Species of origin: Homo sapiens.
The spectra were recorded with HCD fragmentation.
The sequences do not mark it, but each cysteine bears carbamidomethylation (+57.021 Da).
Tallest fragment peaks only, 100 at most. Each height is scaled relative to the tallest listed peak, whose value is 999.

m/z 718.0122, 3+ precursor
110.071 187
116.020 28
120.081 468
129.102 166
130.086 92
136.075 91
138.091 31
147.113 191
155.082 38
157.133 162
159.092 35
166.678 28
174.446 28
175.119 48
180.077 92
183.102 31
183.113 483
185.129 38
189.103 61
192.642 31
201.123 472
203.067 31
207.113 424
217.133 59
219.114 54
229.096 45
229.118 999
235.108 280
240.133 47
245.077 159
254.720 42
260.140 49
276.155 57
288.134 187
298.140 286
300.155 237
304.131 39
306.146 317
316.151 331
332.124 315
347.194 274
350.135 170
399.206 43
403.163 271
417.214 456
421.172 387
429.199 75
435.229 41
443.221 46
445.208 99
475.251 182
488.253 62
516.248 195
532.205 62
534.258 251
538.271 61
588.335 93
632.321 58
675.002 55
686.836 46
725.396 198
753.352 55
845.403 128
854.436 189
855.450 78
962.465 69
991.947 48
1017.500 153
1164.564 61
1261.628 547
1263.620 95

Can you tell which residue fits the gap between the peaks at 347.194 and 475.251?
Gap of 128.057 observed, consistent with residue mass 128.059 for glutamine (Q).

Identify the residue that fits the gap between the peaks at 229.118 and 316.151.
The observed gap, 87.033, agrees with the residue mass of serine (S), 87.032.

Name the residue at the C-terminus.
K = lysine.

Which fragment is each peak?
147.11 -> y1+; 276.16 -> y2+; 347.19 -> y3+; 475.25 -> y4+; 588.34 -> y5+; 725.40 -> y6+; 854.44 -> y7+; 1017.50 -> y8+; 1164.56 -> y9+; 1261.63 -> y10+; 753.35 -> y12++; 845.40 -> y14++; 962.47 -> y16++; 229.12 -> b2+; 316.15 -> b3+; 534.26 -> b5+; 129.10 -> y1-H2O+; 130.09 -> y1-NH3+; 686.84 -> y11-H2O++; 298.14 -> b3-H2O+; 445.21 -> b4-H2O+; 516.25 -> b5-H2O+; 201.12 -> a2+; 157.13 -> AL-CO internal; 185.13 -> AL internal; 203.07 -> DS internal; 207.11 -> SF-CO internal; 219.11 -> FA internal; 235.11 -> SF internal; 245.08 -> DE internal; 288.13 -> SFA-H2O internal; 300.16 -> ALD internal; 306.15 -> SFA internal; 332.12 -> DSF-H2O internal; 350.14 -> DSF internal; 421.17 -> DSFA internal; 429.20 -> ALDE internal; 110.07 -> imm. H; 120.08 -> imm. F; 136.08 -> imm. Y

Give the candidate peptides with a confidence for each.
{"IDSFALDEPFYEHLQAEK": "almost certain"}

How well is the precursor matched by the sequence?
The expected m/z is 718.0126, making the error -0.6 ppm.

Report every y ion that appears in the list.
y1, y2, y3, y4, y5, y6, y7, y8, y9, y10, y12, y14 and y16.

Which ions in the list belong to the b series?
b2, b3 and b5.

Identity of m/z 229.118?
m/z 229.118 is due to b2+, that is, the first 2 residues (ID), charge 1+.